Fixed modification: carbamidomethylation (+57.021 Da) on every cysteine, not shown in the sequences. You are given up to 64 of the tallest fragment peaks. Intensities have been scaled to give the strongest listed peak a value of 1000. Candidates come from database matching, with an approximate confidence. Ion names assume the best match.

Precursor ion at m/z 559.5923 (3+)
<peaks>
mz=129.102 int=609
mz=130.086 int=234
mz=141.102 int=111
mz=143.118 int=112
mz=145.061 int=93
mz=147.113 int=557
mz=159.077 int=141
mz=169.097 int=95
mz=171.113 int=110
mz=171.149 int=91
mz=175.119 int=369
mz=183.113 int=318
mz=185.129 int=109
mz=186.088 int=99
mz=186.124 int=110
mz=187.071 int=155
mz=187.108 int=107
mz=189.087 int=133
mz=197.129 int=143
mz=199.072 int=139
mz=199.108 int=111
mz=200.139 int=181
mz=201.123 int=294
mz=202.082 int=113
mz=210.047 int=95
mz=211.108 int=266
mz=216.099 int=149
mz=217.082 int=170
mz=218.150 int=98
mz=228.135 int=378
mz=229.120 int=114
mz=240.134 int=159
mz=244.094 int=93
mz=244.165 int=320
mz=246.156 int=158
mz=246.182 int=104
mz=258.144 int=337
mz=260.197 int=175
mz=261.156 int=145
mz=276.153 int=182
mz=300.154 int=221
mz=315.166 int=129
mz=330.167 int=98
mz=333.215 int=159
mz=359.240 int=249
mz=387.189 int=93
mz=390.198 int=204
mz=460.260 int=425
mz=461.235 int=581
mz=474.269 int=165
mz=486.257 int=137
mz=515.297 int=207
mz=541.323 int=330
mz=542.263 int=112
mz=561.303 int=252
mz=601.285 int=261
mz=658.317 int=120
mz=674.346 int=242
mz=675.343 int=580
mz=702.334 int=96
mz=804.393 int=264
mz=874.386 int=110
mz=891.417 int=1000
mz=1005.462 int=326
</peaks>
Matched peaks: 147.11 = y1 | 276.15 = y2 | 390.20 = y3 | 461.24 = y4 | 674.35 = y6 | 258.14 = b2 | 387.19 = b3 | 486.26 = b4 | 601.29 = b5 | 702.33 = b6 | 874.39 = b8 | 129.10 = y1-H2O | 130.09 = y1-NH3 | 240.13 = b2-H2O
Call: KEEVDTN(deam)GENVANEK (95%)
Matched intensity: 27%
Bond coverage: 11 of 14

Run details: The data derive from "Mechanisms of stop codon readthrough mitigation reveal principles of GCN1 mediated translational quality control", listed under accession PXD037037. Species listed for the study: Caenorhabditis elegans and Homo sapiens. Worm lysates were used for GFP-Trap or UV-crosslinked biotinylated-probe mRNA pull-down. Bound proteins were digested on-bead with the iST kit (trypsin) and measured label-free on a Q Exactive HF. Protein digestion was performed with trypsin. Instrument: Q Exactive HF; fragmentation: HCD.